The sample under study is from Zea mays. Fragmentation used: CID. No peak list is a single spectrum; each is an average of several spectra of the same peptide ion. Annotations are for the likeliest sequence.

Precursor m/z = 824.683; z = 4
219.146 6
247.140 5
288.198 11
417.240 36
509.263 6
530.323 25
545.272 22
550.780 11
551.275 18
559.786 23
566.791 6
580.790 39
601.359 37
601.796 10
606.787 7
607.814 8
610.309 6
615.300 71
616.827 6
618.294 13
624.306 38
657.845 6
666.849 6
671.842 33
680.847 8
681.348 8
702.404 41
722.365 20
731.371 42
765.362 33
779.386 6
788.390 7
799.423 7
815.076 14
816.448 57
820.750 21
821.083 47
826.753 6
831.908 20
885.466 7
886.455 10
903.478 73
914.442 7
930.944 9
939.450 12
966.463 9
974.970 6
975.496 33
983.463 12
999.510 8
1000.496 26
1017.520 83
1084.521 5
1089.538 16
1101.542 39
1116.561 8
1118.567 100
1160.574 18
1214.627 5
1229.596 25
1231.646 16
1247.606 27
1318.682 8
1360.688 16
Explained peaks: a2 (219.146), b2 (247.140), b9(2+) (545.272), b10(2+) (580.790), b11-H2O(2+) (615.300), b5 (618.294), b11(2+) (624.306), b12-H2O(2+) (671.842), b12(2+) (680.847), b12(2+)+i (681.348), b13-H2O(2+) (722.365), b13(2+) (731.371), b6 (765.362), b14-H2O(2+) (779.386), b14(2+) (788.390), b22(3+) (820.750), b22(3+)+i (821.083), b15(2+) (831.908), b17-NH3(2+) (930.944), b17(2+) (939.450), b18-NH3(2+) (966.463), b18(2+) (974.970), b8 (975.496), b9 (1089.538), b10 (1160.574), b11-H2O (1229.596), b11 (1247.606), b12 (1360.688)
Assignment: FVYAHFPINASITNSNTAIEIRN(+0.98)FLGEKK, medium or FVYAHFPINASITNSN(+0.98)TAIEIRNFLGEKK, very low or FVYAHFPINASITN(+0.98)SNTAIEIRNFLGEKK, very low